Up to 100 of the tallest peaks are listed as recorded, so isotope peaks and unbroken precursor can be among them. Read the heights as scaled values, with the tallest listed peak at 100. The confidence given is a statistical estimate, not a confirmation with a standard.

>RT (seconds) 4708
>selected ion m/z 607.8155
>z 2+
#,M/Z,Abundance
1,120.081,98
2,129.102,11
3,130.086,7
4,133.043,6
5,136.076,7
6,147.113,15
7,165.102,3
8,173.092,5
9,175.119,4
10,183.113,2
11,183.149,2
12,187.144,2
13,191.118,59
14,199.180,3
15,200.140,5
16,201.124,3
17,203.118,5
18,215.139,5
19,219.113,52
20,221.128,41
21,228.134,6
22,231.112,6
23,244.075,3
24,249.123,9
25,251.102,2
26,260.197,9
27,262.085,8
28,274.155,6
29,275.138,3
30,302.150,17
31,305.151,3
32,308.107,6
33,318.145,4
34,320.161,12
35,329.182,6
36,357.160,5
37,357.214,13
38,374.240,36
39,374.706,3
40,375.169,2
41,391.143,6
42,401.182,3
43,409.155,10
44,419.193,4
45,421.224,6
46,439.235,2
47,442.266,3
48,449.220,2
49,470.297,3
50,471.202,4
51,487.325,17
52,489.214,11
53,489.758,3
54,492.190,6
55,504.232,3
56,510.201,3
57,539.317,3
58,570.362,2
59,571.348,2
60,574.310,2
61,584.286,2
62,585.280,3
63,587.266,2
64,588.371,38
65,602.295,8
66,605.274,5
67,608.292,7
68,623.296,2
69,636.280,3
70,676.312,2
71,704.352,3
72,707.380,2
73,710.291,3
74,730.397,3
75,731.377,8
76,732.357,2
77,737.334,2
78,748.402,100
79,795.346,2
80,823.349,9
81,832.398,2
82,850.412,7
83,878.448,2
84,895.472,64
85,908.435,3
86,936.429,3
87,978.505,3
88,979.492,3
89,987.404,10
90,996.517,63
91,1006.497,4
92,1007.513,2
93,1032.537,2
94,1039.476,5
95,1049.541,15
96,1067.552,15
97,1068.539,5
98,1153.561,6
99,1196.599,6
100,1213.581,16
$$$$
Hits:
#1 FATFC(cam)TINLK	0.99
Modifications: carbamidomethylation on C5
Formula: C56H87N13O15S
Mass error: -0.1 ppm
Explained intensity: 80%
Bonds covered: 9 of 9
Precursor neutral mass: 1213.616 Da
Fragment annotation:
imm(F): 120.081
y1-H2O: 129.102
y1-NH3: 130.086
imm(C(cam)): 133.043
y1: 147.113
int AT: 173.092
int TI-CO: 187.144
a2: 191.118
int IN-CO: 200.140
int TI: 215.139
b2: 219.113
int TF-CO: 221.128
int IN: 228.134
int TF-H2O: 231.112
int C(cam)T-H2O: 244.075
int TF: 249.123
y2: 260.197
int C(cam)T: 262.085
b3-H2O: 302.150
int FC(cam): 308.107
b3: 320.161
int TIN: 329.182
int C(cam)TI-H2O: 357.160
y3-NH3: 357.214
y3: 374.240
y6++: 374.706
int C(cam)TI: 375.169
int TFC(cam)-H2O: 391.143
int TFC(cam): 409.155
y7-H2O++: 439.235
int TINL: 442.266
b4-H2O: 449.220
y4-NH3: 470.297
y4: 487.325
int C(cam)TIN: 489.214
y8-H2O++: 489.758
int TFC(cam)T: 510.201
y5-H2O: 570.362
y5-NH3: 571.348
y5: 588.371
b6-H2O: 710.291
y6-H2O: 730.397
y6-NH3: 731.377
y6: 748.402
y7-NH3: 878.448
y7: 895.472
y8-H2O: 978.505
y8-NH3: 979.492
y8: 996.517
y9-H2O: 1049.541
y9: 1067.552

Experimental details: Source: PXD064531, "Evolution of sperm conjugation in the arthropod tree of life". The sample: organism: Cuerna striata; material: spermatostyles (pooled from several males); extract: SDS-PAGE gel slice, in-gel tryptic digest; fraction: gel slice 2. Protease: trypsin. Recorded on Orbitrap Fusion Lumos.